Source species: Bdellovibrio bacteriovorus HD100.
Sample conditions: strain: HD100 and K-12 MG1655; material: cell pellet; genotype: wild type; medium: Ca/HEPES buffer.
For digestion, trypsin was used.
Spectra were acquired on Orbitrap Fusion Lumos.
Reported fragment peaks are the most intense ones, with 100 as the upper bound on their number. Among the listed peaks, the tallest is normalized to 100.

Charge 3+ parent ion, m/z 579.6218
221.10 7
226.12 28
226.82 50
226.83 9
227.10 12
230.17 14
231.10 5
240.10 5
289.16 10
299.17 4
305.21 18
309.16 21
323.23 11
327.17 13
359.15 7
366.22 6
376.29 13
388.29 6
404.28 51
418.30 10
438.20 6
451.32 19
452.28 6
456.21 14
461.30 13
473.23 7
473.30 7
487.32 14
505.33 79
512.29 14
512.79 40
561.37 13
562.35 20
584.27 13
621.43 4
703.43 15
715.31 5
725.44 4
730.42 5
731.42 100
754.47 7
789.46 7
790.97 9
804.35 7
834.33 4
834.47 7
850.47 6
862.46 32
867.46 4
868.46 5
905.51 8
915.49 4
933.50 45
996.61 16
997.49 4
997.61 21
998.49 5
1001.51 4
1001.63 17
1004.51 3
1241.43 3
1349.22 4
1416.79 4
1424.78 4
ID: (+304.21)-VTPEMAPQTEQMA - confident
Mods: a TMTpro tag on the N-terminus; Chemical formula: C67[13C]7H122N16[15N]2O25S2; Precursor mass error: -0.6 ppm; Explained intensity: 51%; Backbone bonds with an ion: 6 of 12; Protein's organism: Bdellovibrio bacteriovorus; Precursor neutral mass: 1735.844 Da
Ion assignments: 221.10 y2; 305.21 intact tag; 309.16 internal PQT-H2O; 327.17 internal PQT; 359.15 internal QTE; 376.29 a1; 404.28 b1; 456.21 internal PQTE; 487.32 b2-H2O; 505.33 b2; 584.27 internal PQTEQ; 703.43 a4; 715.31 internal PQTEQM; 731.42 b4; 804.35 y7; 834.47 a5; 862.46 b5; 905.51 a6; 915.49 b6-H2O; 933.50 b6